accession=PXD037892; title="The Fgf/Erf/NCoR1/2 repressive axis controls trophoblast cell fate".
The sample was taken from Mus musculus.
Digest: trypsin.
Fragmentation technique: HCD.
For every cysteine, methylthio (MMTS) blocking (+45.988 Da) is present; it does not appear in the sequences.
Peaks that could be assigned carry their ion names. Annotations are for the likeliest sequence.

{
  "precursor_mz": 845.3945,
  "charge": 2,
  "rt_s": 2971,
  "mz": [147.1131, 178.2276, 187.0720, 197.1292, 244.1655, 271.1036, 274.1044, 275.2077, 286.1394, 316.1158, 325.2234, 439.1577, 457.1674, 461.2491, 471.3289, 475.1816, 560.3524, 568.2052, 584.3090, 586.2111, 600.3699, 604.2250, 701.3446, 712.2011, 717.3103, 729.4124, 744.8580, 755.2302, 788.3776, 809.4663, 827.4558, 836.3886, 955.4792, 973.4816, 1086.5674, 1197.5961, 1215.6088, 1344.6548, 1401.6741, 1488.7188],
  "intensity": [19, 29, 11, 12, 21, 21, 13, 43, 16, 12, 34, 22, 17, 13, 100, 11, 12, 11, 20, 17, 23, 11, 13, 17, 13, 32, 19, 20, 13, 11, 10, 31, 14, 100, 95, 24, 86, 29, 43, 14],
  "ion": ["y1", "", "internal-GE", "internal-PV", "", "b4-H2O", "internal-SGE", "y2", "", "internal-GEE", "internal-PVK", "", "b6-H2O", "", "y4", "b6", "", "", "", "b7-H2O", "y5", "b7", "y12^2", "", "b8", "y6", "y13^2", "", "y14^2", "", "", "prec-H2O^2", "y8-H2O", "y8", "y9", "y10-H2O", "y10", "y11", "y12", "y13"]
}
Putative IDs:
1. GGSSGEELEDEEPVKK [0.99]
Molecular formula: C69H112N18O31; Bonds covered: 12 of 15; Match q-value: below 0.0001; Protein match: Hepatoma-derived growth factor-related protein 2 (Hdgfl2, Q3UMU9); Location: 364-379